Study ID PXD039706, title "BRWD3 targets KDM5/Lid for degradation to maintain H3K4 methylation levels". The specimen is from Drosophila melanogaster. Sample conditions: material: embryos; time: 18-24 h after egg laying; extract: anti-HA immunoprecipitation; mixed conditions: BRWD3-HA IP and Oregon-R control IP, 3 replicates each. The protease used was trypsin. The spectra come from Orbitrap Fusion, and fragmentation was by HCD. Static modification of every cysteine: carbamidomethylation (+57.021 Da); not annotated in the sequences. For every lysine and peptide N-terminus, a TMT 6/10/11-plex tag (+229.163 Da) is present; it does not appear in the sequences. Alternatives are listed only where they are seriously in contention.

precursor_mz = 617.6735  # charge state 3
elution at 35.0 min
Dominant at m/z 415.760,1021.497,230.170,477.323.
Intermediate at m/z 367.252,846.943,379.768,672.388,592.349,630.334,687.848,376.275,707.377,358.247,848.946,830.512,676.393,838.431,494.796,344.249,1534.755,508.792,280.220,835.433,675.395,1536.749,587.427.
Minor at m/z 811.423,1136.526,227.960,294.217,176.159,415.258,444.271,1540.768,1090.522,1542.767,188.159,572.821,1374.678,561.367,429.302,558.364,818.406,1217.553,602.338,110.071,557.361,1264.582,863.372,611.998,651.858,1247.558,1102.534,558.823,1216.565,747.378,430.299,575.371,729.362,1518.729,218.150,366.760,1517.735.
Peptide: KQN(+0.98)GEQDDTK
Estimated confidence: 99%
Modifications: deamidation on N3 | Explained intensity: 62% | Bond coverage: 9 of 9
Fragment annotation: whole tag (230.17); b1(2+) (294.22); b2(2+) (358.25); y1 (376.28); b3(2+) (415.76); b4(2+) (444.27); y2 (477.32); b5(2+) (508.79); b6(2+) (572.82); b1 (587.43); y3 (592.35); precursor-NH3(3+) (612.00); b7(2+) (630.33); b8(2+) (687.85); y4 (707.38); b9-H2O(2+) (729.36); y5-NH3 (818.41); b3 (830.51); y5 (835.43); y7 (1021.50); y8 (1136.53); y9-NH3 (1247.56); y9 (1264.58); b8 (1374.68)